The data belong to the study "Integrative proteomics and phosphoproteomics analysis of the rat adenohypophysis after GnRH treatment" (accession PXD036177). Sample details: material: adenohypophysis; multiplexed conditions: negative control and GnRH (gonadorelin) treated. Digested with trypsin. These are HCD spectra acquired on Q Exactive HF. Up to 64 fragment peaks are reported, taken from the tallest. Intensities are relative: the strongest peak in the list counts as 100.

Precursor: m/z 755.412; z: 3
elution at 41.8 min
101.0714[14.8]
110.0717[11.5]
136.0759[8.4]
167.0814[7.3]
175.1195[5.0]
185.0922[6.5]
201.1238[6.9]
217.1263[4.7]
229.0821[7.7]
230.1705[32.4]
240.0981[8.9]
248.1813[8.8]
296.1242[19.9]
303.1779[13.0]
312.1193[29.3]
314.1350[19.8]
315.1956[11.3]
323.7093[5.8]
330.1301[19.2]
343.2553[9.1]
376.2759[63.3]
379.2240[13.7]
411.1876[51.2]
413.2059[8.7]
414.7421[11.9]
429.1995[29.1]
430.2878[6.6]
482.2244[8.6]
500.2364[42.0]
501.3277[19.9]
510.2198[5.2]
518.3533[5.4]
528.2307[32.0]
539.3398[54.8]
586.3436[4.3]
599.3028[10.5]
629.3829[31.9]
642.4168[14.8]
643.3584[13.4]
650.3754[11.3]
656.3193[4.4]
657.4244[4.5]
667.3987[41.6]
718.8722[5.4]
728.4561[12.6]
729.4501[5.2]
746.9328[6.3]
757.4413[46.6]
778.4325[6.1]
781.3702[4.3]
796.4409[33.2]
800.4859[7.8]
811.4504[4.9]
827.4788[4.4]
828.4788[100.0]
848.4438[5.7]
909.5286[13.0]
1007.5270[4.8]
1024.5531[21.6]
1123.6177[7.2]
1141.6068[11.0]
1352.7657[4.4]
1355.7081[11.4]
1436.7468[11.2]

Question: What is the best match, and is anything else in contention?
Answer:
1. (+229.16)-ISAQQAPSEVDLEQYK(+229.16) | 99%

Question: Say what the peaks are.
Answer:
101.0714 → imm. Q
136.0759 → imm. Y
167.0814 → internal PS-H2O
185.0922 → internal PS
230.1705 → intact tag
296.1242 → internal PSE-H2O
314.1350 → internal PSE
343.2553 → b(1)
376.2759 → y(1)
413.2059 → internal PSEV
430.2878 → b(2)
501.3277 → b(3)
528.2307 → internal PSEVD
539.3398 → y(2)
629.3829 → b(4)
650.3754 → y(3)-NH3
667.3987 → y(3)
718.8722 → y(10) 2+
729.4501 → a(5)
757.4413 → b(5)
778.4325 → y(4)-H2O
796.4409 → y(4)
800.4859 → a(6)
811.4504 → b(6)-NH3
828.4788 → b(6)
909.5286 → y(5)
1007.5270 → y(6)-NH3
1024.5531 → y(6)
1123.6177 → y(7)
1141.6068 → b(9)
1355.7081 → b(11)
1436.7468 → y(10)

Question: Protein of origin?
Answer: Sec1 family domain-containing protein 1 (Scfd1, Q62991), residues 457 to 472.

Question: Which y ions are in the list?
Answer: y1, y2, y3, y4, y5, y6, y7 and y10.